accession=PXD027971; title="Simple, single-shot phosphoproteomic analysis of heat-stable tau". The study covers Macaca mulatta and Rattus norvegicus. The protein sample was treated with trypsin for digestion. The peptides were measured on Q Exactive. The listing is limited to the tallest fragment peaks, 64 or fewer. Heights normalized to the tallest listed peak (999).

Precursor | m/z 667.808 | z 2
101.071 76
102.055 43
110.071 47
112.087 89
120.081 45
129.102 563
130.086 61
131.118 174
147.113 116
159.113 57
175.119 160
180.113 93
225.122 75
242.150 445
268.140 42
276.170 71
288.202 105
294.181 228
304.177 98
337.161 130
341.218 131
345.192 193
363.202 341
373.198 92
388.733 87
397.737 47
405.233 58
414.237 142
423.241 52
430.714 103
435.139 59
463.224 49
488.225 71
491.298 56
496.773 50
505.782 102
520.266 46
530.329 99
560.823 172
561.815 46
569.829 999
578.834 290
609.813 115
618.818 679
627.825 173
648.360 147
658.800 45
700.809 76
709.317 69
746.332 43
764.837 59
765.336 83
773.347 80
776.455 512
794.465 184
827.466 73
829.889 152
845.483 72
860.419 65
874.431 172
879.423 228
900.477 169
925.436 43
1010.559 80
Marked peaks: [(175.119, "y1"), (288.202, "y2"), (530.329, "y4"), (900.477, "y8"), (268.140, "b2"), (435.139, "b3"), (337.161, "b3-H3PO4"), (618.818, "p-H3PO4++"), (658.800, "p-H2O++"), (101.071, "imm Q"), (102.055, "imm E"), (112.087, "imm R-NH3")]
Best hit: (-17.03)-QRS(+79.97)PASDLELR (prob. 99%)
Modifications: cyclisation to pyroglutamate on the N-terminus and phosphorylation on S3; Formula: C52H88N17O22P; Theoretical neutral mass: 1333.6027 Da; Intensity explained: 18%; Bonds covered: 5 of 10; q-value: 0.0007; Source protein: non-specific serine/threonine protein kinase (SPEG, A0A5F7ZBH6); Location: 452-462; Taxon: Macaca mulatta; Neutral mass: 1333.601 Da